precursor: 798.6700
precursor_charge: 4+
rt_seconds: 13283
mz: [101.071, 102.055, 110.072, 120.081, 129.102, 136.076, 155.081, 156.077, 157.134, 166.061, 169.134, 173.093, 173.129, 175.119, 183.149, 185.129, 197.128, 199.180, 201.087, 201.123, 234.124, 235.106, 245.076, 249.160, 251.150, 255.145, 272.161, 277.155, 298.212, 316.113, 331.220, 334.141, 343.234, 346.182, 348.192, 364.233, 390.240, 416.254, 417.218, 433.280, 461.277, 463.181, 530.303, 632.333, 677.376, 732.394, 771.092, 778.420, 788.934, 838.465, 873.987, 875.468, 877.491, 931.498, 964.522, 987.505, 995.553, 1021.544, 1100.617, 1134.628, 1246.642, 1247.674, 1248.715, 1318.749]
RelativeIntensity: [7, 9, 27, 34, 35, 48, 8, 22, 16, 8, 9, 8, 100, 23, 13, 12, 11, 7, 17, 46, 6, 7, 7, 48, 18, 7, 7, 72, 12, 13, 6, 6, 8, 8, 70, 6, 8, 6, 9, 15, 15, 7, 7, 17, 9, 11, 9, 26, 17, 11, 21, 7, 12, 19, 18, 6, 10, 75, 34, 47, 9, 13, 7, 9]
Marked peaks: {"y1": 175.119, "y2": 331.220, "y10²⁺": 632.333, "y12²⁺": 732.394, "y13²⁺": 788.934, "y14²⁺": 838.465, "y15²⁺": 873.987, "y16²⁺": 931.498, "y17²⁺": 995.553, "y19²⁺": 1100.617, "b2": 201.123, "b3": 272.161, "y10-NH3": 1246.642, "a2": 173.129, "internal AED": 316.113, "internal DFA": 334.141, "internal AEDF": 463.181, "imm. Q": 101.071, "imm. E": 102.055, "imm. F": 120.081}
Best match: SLAEDFAEQPIKDAVITVPVFFNQAERR picked at isotope +1 - 90%
Modifications: none
Theoretical neutral mass: 3189.6459 Da
Explained intensity: 33%
Bond coverage: 12 of 27
Source protein: Hypoxia up-regulated protein 1 (HYOU1, Q9Y4L1)
Position in protein: 159-186
Taxon: Homo sapiens
Order not shown by the fragments: S1-L2, E4-Q9, P10-I11, T17-V18, P19-E26

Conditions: Species of origin: Homo sapiens. Conditions of this sample: material: fibroblast cells; treatment: interleukin 1-beta; extract: nuclear protein fraction; method: data-dependent LC-MS/MS, Q Exactive, label-free. Proteolytic enzyme: trypsin. Which fragmentation method? HCD.